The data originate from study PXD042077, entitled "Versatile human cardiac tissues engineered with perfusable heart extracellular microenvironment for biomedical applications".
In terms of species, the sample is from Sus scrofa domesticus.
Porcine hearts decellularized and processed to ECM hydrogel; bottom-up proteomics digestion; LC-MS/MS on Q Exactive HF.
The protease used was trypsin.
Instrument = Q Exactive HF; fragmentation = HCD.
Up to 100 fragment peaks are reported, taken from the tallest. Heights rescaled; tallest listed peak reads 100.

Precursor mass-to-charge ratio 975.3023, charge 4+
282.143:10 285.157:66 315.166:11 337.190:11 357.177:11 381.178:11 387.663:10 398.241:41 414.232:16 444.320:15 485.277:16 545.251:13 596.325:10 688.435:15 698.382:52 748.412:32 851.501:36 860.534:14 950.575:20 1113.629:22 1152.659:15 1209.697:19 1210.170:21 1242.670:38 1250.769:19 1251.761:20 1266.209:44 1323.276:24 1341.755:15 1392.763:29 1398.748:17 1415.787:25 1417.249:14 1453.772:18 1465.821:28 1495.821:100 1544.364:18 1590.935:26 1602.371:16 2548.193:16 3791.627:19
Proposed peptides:
- (+57.02)-VQLSNVLGTVDAILDVEIQDKPDKPTGPIVIEALLK (weak)
Peak annotations: b2 at 285.157, b6 at 698.382, y23(2+) at 1266.209, b3 at 398.241, y16-NH3(2+) at 851.501, y15 at 1590.935, y26(2+) at 1415.787, y22(2+) at 1209.697, y12 at 1250.769, y29(2+) at 1544.364, b4 at 485.277, LSNV internal at 414.232, y4 at 444.320, LSN internal at 315.166, IQD internal at 357.177